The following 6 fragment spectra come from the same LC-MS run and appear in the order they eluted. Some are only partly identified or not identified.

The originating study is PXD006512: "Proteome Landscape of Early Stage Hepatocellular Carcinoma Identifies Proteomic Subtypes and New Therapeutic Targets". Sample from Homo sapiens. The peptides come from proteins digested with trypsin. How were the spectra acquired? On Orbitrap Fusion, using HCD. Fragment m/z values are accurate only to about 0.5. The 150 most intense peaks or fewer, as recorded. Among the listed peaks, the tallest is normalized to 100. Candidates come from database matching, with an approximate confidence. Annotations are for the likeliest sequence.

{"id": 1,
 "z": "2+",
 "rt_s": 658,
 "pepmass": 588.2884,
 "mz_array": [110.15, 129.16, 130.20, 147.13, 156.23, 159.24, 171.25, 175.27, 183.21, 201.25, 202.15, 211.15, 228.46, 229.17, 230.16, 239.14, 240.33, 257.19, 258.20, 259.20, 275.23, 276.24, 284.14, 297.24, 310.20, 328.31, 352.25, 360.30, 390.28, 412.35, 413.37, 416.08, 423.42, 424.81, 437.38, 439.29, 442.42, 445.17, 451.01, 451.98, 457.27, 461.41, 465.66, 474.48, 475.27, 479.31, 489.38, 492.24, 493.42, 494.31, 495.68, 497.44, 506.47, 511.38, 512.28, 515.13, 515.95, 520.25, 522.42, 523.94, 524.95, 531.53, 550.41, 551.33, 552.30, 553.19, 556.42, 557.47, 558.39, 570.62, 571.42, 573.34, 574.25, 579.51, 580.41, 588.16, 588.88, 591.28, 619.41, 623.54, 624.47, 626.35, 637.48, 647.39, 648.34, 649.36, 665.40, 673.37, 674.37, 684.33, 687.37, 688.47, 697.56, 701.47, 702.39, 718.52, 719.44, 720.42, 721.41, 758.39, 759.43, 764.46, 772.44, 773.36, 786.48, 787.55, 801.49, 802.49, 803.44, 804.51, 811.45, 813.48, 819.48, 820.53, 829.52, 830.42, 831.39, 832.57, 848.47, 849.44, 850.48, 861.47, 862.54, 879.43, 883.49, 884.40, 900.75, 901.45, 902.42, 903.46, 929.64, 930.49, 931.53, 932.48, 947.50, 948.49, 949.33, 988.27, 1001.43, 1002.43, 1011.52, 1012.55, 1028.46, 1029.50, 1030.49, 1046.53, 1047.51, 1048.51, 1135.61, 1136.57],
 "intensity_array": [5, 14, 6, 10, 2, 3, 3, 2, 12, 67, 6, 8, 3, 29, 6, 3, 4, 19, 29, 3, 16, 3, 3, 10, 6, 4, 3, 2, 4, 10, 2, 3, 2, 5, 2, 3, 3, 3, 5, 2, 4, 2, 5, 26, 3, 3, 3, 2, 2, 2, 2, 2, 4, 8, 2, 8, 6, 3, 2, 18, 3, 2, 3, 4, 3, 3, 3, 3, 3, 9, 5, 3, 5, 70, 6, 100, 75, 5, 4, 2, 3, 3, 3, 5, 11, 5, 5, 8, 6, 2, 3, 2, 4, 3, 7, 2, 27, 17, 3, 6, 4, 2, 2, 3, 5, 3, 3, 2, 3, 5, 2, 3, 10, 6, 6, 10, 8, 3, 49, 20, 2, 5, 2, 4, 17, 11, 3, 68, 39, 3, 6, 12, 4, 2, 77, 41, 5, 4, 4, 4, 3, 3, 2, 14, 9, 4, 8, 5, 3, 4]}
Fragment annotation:
m/z 110.15: immonium H
m/z 129.16: y1-H2O
m/z 147.13: y1
m/z 201.25: a2
m/z 211.15: b2-H2O
m/z 229.17: b2
m/z 257.19: y2-H2O
m/z 258.20: y2-NH3
m/z 275.23: y2
m/z 310.20: b3-H2O
m/z 328.31: b3
m/z 412.35: y3
m/z 413.37: y3 M+1
m/z 439.29: b4-H2O
m/z 457.27: b4
m/z 474.48: y8^2
m/z 511.38: y4
m/z 512.28: y4 M+1
m/z 523.94: y9^2
m/z 579.51: parent-H2O^2
m/z 647.39: b6-H2O
m/z 648.34: y5
m/z 649.36: y5 M+1
m/z 665.40: b6
m/z 702.39: y6-NH3
m/z 719.44: y6
m/z 720.42: y6 M+1
m/z 764.46: b7
m/z 830.42: y7-H2O
m/z 848.47: y7
m/z 849.44: y7 M+1
m/z 883.49: b8-H2O
m/z 884.40: b8-H2O M+1
m/z 901.45: b8
m/z 902.42: b8 M+1
m/z 930.49: y8-NH3
m/z 931.53: y8-NH3 M+1
m/z 947.50: y8
m/z 948.49: y8 M+1
m/z 1011.52: b9-H2O
m/z 1029.50: b9
m/z 1030.49: b9 M+1
m/z 1046.53: y9
Ranked matches:
* EVVEAHVDQK with a sodium ion in place of a proton (+21.982 Da); the site is not settled [high, 90%]
Observed mass: 1174.562 Da

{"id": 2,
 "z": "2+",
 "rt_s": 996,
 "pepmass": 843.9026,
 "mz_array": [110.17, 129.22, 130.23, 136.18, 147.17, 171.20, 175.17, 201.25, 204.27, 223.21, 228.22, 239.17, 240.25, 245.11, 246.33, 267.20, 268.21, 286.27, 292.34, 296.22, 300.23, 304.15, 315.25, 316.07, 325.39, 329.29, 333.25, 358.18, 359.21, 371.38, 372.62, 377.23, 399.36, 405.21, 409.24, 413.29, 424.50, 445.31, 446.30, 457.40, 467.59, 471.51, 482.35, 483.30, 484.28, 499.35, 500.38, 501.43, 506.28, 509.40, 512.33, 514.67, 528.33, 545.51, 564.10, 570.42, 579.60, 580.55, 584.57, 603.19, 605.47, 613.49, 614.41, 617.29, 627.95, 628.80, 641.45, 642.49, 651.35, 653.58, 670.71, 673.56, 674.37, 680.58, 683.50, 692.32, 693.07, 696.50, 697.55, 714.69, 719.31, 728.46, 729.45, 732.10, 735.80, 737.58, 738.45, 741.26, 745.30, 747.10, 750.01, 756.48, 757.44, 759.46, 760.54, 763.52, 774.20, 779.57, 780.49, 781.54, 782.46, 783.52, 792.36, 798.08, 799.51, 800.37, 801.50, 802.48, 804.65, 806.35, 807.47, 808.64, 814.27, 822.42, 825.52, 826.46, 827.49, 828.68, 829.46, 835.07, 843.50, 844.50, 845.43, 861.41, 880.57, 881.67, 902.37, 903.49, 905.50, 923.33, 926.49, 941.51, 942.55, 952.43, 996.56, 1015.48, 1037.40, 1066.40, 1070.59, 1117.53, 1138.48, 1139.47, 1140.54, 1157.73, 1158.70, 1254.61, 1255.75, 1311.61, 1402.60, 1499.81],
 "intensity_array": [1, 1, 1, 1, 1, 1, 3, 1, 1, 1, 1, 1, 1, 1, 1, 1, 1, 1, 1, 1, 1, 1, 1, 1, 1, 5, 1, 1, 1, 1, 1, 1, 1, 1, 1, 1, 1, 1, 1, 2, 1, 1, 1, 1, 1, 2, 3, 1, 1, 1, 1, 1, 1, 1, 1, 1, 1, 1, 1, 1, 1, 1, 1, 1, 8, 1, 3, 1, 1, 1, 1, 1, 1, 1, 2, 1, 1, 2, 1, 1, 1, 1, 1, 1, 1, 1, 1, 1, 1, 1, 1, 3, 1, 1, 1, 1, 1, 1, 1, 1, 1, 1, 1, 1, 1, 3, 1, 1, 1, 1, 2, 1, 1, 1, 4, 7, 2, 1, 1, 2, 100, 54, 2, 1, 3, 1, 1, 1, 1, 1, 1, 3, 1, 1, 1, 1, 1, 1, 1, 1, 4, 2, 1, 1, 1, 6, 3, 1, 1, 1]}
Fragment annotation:
m/z 171.20: b2-H2O
m/z 175.17: y1
m/z 286.27: b3-H2O
m/z 304.15: b3
m/z 329.29: y3
m/z 405.21: a4
m/z 457.40: y4
m/z 471.51: y8^2
m/z 512.33: b5-H2O
m/z 570.42: y5
m/z 579.60: y10^2
m/z 617.29: b6
m/z 627.95: y11^2
m/z 641.45: y6
m/z 642.49: y6 M+1
m/z 750.01: y13^2
m/z 756.48: y7
m/z 757.44: y7 M+1
m/z 800.37: y14^2
m/z 835.07: parent-H2O^2
m/z 903.49: a8
m/z 941.51: y8
m/z 942.55: y8 M+1
m/z 1070.59: y9
m/z 1117.53: b10
m/z 1157.73: y10
m/z 1254.61: y11
m/z 1255.75: y11 M+1
Ranked matches:
* STDEPSEK[+57.0215]DALQPGR [moderate, 75%]
* other [very low, 25%]
Observed mass: 1685.791 Da

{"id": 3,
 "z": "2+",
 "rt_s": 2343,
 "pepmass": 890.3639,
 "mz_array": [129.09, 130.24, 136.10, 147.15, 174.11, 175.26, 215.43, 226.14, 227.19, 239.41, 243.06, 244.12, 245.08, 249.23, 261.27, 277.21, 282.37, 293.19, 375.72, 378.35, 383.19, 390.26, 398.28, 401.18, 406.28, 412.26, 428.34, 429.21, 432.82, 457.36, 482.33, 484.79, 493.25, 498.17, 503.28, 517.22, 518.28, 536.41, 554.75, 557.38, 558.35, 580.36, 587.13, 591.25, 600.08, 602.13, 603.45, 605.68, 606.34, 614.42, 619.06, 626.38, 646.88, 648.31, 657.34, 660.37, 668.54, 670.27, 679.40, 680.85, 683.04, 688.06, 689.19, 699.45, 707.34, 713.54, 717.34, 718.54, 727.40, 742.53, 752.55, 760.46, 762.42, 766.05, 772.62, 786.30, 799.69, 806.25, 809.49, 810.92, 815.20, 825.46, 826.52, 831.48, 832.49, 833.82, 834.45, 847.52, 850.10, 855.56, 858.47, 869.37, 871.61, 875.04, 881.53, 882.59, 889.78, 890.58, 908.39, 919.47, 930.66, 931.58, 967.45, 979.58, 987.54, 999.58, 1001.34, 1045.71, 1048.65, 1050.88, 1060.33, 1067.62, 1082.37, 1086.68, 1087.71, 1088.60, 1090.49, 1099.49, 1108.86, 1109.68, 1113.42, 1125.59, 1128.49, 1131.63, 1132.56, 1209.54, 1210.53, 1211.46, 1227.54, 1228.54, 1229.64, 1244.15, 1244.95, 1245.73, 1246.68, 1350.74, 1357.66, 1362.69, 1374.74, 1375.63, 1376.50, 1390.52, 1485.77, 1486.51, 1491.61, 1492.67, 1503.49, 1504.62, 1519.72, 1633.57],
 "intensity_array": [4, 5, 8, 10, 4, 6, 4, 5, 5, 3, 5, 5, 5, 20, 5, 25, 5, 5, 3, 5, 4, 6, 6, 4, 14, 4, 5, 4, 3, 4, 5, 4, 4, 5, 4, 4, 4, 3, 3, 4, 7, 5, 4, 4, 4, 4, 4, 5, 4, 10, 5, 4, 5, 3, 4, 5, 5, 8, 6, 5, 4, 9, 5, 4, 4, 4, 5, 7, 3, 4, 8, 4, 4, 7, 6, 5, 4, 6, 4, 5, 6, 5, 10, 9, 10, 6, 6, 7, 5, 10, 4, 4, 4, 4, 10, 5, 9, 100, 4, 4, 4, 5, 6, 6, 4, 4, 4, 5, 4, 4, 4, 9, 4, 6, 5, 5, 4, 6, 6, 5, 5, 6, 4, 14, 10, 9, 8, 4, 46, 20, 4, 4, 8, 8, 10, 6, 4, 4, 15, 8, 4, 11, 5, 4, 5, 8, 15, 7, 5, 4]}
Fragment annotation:
m/z 136.10: immonium Y
m/z 147.15: y1
m/z 249.23: a2
m/z 261.27: y2
m/z 277.21: b2
m/z 378.35: a3
m/z 390.26: y3
m/z 406.28: b3
m/z 614.42: y10^2
m/z 648.31: y5
m/z 881.53: parent-H2O^2
m/z 979.58: y8
m/z 1113.42: y9-NH3
m/z 1209.54: y10-H2O
m/z 1227.54: y10
m/z 1228.54: y10 M+1
m/z 1374.74: y11
m/z 1375.63: y11 M+1
m/z 1390.52: b11
m/z 1503.49: y12
m/z 1504.62: y12 M+1
m/z 1519.72: b12
m/z 1633.57: b13
Ranked matches:
* IYEFPETDDEEENK, carrying a sodium ion in place of a proton (+21.982 Da) at an undetermined site [high, 90%]
Observed mass: 1778.713 Da

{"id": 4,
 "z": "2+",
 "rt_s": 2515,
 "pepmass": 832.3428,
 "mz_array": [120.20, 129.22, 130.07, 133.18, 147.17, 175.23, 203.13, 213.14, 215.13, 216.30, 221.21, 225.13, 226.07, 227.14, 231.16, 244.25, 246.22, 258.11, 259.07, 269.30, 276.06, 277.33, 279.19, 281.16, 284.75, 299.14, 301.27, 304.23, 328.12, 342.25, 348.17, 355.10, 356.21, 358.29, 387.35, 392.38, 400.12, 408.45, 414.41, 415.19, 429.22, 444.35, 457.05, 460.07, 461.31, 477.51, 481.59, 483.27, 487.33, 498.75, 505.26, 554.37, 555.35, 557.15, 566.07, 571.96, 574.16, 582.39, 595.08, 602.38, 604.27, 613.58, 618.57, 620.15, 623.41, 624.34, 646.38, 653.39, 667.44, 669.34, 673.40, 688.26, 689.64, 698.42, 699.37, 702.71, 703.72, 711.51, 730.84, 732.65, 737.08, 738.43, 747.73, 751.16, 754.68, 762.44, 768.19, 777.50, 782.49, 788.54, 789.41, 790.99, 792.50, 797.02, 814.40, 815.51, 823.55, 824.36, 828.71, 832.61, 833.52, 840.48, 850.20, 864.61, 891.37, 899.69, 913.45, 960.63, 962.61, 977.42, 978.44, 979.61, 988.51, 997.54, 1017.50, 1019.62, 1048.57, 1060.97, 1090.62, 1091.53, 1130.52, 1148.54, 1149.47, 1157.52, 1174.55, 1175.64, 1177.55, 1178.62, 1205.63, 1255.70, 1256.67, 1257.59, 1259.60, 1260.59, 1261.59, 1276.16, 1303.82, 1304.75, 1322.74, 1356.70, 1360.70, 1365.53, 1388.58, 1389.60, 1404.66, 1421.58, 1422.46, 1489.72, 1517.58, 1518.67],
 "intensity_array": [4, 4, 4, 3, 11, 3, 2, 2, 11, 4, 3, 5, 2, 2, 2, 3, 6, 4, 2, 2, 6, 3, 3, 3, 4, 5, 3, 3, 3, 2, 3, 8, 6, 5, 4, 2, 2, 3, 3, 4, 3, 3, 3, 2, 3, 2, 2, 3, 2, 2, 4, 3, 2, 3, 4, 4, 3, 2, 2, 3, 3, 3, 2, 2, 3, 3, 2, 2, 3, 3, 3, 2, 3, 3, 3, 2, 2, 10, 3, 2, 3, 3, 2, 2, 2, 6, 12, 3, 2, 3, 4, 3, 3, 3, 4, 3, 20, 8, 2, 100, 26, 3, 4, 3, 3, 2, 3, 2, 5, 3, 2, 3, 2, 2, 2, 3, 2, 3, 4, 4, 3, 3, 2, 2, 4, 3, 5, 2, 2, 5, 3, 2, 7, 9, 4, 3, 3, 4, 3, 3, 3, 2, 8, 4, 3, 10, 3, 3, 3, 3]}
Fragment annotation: none made
Ranked matches: no confident match
Observed mass: 1662.671 Da

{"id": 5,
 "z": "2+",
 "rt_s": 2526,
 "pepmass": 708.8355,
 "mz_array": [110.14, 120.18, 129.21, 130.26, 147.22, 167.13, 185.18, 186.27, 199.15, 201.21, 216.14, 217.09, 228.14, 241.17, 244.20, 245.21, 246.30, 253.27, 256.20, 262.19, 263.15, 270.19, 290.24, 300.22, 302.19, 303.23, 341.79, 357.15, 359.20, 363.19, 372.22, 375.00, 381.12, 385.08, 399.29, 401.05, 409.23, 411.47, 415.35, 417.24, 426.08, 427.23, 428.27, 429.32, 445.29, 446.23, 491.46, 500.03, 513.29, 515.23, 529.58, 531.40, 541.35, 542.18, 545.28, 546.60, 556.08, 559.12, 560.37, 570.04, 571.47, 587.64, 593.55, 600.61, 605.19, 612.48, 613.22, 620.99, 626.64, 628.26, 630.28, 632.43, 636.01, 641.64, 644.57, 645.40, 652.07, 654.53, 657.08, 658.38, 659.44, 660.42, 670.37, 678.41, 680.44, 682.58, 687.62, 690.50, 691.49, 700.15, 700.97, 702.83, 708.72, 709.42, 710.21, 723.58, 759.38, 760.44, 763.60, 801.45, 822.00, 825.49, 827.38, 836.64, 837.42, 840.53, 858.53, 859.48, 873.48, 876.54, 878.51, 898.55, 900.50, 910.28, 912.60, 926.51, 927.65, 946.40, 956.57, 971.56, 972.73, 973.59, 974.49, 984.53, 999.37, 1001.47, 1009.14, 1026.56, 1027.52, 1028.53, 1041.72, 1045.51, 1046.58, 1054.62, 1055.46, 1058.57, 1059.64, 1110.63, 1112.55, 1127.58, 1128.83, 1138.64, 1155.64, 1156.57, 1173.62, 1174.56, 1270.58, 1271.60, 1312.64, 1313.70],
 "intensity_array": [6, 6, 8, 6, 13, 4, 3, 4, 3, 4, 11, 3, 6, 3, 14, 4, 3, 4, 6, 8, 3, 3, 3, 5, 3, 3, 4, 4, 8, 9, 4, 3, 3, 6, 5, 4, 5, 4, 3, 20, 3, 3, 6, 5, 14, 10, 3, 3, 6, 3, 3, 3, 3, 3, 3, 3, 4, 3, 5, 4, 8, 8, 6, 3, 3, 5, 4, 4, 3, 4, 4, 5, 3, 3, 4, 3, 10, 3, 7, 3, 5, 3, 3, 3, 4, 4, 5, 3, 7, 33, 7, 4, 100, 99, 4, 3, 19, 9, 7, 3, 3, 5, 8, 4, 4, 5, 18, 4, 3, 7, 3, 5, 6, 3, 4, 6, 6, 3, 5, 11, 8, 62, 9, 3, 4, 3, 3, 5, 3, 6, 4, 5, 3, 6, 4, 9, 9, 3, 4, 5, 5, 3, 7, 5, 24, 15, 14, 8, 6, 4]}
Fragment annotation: none made
Ranked matches: none found
Observed mass: 1415.656 Da

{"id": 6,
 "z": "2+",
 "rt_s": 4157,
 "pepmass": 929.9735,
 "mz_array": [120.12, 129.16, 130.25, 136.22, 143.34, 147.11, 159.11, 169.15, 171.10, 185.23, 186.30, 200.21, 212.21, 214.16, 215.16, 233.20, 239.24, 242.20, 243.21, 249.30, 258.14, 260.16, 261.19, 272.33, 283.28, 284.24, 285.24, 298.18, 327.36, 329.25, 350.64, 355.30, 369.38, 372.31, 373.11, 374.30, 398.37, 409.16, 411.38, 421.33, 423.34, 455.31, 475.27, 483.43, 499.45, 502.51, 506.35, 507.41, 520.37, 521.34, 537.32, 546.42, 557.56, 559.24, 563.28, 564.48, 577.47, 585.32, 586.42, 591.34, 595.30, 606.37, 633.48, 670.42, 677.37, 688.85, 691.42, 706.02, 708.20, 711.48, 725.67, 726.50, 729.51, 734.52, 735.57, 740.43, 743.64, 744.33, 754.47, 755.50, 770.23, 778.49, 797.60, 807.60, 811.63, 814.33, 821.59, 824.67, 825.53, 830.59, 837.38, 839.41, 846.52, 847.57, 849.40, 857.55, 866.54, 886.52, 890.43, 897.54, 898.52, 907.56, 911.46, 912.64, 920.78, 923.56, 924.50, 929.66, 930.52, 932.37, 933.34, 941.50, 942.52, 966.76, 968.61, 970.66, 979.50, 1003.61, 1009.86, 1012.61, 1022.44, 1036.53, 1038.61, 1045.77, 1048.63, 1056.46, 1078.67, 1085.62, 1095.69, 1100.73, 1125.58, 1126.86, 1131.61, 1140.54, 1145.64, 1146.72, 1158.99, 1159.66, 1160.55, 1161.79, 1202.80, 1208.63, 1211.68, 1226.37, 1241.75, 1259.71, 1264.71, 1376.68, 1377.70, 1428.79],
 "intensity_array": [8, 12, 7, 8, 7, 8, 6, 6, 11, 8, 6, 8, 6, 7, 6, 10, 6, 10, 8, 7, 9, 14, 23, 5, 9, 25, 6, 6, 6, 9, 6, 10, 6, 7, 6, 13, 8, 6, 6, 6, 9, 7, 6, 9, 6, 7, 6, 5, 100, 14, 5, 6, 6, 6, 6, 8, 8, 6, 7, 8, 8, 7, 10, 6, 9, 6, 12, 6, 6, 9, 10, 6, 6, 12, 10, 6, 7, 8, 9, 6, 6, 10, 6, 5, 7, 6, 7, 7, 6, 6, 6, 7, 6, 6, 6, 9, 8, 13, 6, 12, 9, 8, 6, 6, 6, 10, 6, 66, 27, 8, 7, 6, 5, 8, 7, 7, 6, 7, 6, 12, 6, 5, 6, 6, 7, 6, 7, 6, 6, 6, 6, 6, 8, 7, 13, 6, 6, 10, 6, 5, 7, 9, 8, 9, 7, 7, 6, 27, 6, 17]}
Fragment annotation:
m/z 120.12: immonium F
m/z 129.16: y1-H2O
m/z 136.22: immonium Y
m/z 147.11: y1
m/z 171.10: b2
m/z 242.20: y2-H2O
m/z 260.16: y2
m/z 284.24: b3
m/z 327.36: a4
m/z 355.30: b4
m/z 423.34: y3
m/z 455.31: a5
m/z 483.43: b5
m/z 520.37: y4
m/z 521.34: y4 M+1
m/z 633.48: y5
m/z 734.52: y6
m/z 847.57: b8
m/z 897.54: y7
m/z 898.52: y7 M+1
m/z 1012.61: y8
m/z 1125.58: b10
m/z 1159.66: y9
m/z 1160.55: y9 M+1
m/z 1208.63: b11-H2O
m/z 1376.68: y11
m/z 1377.70: y11 M+1
Ranked matches:
* LGLAQGC[+57.0215]FDYTIPYIK [very high, 99%]
Explained intensity: 28%; Observed mass: 1857.932 Da; Termini: one end was not made by the enzyme